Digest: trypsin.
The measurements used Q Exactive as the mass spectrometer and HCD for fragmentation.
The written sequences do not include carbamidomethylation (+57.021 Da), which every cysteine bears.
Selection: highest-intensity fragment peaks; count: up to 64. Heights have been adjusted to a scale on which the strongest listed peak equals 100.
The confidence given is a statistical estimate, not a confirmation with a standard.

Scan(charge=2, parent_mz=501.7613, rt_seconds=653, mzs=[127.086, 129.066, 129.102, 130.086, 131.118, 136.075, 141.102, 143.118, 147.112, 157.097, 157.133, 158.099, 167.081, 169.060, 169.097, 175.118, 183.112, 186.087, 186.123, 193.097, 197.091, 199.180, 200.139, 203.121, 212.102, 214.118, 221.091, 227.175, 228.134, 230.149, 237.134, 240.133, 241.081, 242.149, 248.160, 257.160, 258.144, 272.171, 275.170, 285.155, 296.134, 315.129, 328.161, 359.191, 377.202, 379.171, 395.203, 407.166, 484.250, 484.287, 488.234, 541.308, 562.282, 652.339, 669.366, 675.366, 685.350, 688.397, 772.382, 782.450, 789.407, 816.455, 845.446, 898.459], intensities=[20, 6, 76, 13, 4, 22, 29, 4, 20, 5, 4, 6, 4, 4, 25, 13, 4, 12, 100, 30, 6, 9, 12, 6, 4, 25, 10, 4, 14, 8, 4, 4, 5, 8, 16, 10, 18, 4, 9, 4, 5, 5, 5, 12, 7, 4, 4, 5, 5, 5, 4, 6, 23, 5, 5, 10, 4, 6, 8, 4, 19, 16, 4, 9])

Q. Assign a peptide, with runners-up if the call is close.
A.
#1 NVNLGQETK: almost certain, 99%

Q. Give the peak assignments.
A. 129.102 -> y1-18, 130.086 -> y1-17, 147.112 -> y1, 186.123 -> a2, 197.091 -> b2-17, 214.118 -> b2, 230.149 -> y2-18, 248.160 -> y2, 285.155 -> internal-NLG, 315.129 -> internal-GQE, 328.161 -> b3, 359.191 -> y3-18, 377.202 -> y3, 488.234 -> y4-17, 562.282 -> y5, 675.366 -> y6, 772.382 -> y7-17, 789.407 -> y7

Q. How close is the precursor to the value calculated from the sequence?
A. The error is -6.1 ppm, given a calculated m/z of 501.7644.

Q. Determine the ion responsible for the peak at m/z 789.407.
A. m/z 789.407 represents y7, namely the last 7 residues (NLGQETK), charge 1+.

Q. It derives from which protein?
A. PpiC domain-containing protein (kuste3099, Q1Q1H0, Kuenenia stuttgartiensis), residues 110 to 118 (not unique: other genes encoding it, 1).

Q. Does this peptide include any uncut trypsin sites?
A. There are none.